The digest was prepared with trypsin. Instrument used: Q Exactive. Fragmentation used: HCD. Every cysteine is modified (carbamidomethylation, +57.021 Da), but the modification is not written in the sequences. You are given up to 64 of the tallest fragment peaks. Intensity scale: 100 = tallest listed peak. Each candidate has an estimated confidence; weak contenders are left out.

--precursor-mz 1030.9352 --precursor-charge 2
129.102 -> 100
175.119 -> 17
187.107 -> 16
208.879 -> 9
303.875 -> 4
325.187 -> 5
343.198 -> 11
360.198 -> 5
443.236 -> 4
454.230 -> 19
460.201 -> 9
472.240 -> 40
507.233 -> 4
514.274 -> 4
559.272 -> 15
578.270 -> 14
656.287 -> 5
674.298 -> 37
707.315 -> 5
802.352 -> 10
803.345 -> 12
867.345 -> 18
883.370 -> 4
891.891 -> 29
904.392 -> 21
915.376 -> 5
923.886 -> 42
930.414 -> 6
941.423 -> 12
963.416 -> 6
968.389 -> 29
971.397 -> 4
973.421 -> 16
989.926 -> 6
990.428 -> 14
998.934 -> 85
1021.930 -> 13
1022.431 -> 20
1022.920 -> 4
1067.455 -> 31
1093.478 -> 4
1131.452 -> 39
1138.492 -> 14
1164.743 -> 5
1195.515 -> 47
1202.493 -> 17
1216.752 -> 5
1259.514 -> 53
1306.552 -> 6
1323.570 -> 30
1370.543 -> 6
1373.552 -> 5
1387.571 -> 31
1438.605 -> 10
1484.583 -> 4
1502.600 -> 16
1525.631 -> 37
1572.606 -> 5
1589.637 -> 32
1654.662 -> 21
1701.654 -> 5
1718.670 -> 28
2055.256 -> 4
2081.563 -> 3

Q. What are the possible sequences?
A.
* DVKESDQGAYTCEAM(ox)NAR, probability 99%

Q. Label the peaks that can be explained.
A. 175.119 [y1] | 187.107 [a2] | 325.187 [b3-H2O] | 343.198 [b3] | 360.198 [y3] | 443.236 [y4-CH4SO] | 454.230 [b4-H2O] | 460.201 [int(KESD)] | 472.240 [b4] | 507.233 [y4] | 514.274 [y5-CH4SO] | 559.272 [b5] | 578.270 [y5] | 656.287 [b6-H2O] | 674.298 [b6] | 707.315 [y6] | 802.352 [b7] | 803.345 [y7-CH4SO] | 867.345 [y7] | 891.891 [y16-CH4SO++] | 904.392 [y8-CH4SO] | 915.376 [y16-NH3++] | 923.886 [y16++] | 930.414 [b9] | 941.423 [y17-CH4SO++] | 968.389 [y8] | 973.421 [y17++] | 998.934 [p-CH4SO++] | 1021.930 [p-H2O++] | 1022.431 [p-H2O++ 13C] | 1067.455 [y9-CH4SO] | 1093.478 [b10] | 1131.452 [y9] | 1138.492 [y10-CH4SO] | 1195.515 [y11-CH4SO] | 1202.493 [y10] | 1259.514 [y11] | 1323.570 [y12-CH4SO] | 1370.543 [y12-NH3] | 1387.571 [y12] | 1438.605 [y13-CH4SO] | 1484.583 [y13-H2O] | 1502.600 [y13] | 1525.631 [y14-CH4SO] | 1572.606 [y14-NH3] | 1589.637 [y14] | 1718.670 [y15]

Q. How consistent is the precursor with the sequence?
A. By calculation the m/z is 1030.9360, which means an error of -0.8 ppm.

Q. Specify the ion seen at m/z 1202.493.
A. Peak at m/z 1202.493, assigned y10: the last 10 residues (AYTCEAMNAR), charge 1+.